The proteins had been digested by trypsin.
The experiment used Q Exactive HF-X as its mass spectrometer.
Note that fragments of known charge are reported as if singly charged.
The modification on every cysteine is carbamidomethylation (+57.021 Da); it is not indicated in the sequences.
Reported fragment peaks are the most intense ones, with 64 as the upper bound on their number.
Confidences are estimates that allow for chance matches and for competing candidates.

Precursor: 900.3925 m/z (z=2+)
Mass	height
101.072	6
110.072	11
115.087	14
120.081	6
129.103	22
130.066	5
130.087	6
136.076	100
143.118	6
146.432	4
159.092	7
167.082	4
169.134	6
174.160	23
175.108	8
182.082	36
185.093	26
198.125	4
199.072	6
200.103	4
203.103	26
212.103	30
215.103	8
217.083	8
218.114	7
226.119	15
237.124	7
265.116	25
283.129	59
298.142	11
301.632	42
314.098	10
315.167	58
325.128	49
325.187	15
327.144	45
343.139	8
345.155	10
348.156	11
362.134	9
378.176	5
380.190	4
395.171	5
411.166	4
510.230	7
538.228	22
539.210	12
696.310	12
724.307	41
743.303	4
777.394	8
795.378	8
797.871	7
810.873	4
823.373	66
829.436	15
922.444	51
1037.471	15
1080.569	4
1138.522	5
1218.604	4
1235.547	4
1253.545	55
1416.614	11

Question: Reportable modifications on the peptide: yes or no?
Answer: The answer is no.

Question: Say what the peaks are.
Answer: 182.082 y1 +Y; 283.129 y2 +T; 538.228 b5; 724.307 b6 +W; 823.373 b7 +V; 922.444 b8 +V; 1037.471 b9 +D; 1138.522 b10 +T; 1253.545 b11 +D; 1416.614 b12 +Y; 265.116 y2-H2O; 510.230 b9-H2O++; 1235.547 b11-H2O; 143.118 a2; 696.310 a6; 795.378 a7; 175.108 int TT-CO; 185.093 int TT-H2O; 199.072 int DT-H2O; 203.103 int TT; 215.103 int VD; 217.083 int DT; 110.072 Imm-H; 136.076 Imm-Y; 159.092 Imm-W

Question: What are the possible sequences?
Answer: GLDDHWVVDTDYTTY (high, 99%)

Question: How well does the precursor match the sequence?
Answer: That is an error of +1.0 ppm, since the calculated m/z is 900.3916.

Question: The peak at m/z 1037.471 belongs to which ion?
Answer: The signal at m/z 1037.471 is annotated b9: the first 9 residues (GLDDHWVVD), charge 1+.

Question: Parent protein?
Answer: Retinol-binding protein 4 (rbp4, P06172), residues 120 to 134 (other genes whose proteins hold it: 2).

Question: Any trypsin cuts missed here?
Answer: No site was missed.